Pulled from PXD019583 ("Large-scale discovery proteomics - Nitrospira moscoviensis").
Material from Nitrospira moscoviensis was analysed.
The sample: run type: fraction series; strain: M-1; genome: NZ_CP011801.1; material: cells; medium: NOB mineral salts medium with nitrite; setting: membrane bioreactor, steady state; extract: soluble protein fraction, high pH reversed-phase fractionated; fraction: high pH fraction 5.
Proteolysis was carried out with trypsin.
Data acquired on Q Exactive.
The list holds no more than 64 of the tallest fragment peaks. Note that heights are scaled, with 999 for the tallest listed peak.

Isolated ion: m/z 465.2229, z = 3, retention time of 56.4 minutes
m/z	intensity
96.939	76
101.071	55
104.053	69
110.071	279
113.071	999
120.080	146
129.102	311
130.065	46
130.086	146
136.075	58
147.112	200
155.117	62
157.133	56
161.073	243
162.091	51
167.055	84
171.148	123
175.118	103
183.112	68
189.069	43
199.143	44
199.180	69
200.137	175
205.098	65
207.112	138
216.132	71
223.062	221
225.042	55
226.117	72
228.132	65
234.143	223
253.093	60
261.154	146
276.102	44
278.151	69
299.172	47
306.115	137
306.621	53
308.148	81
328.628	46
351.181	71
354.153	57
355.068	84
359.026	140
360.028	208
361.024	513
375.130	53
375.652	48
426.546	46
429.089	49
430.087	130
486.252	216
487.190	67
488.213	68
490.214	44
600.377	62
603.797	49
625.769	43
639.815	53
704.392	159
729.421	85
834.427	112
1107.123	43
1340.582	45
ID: GMSFHDVC[+57.0215]LLSK [99%]
Molecular formula: C60H96N16O18S2
Intensity explained: 30%
Bonds covered: 6 of 11
From protein: Cyclic pyranopterin monophosphate synthase (moaC, A0A0K2GAF4)
Position in protein: 141-152
Organism: Nitrospira moscoviensis
Ion assignments:
mz,ion
147.112,y1
234.143,y2
834.427,y7
486.252,y8^2
189.069,b2
276.102,b3
129.102,y1-H2O
130.086,y1-NH3
216.132,y2-H2O
161.073,a2
375.130,int DVC[+57.0215]
487.190,int SFHD
488.213,int DVC[+57.0215]L
104.053,imm(M)
110.071,imm(H)
120.080,imm(F)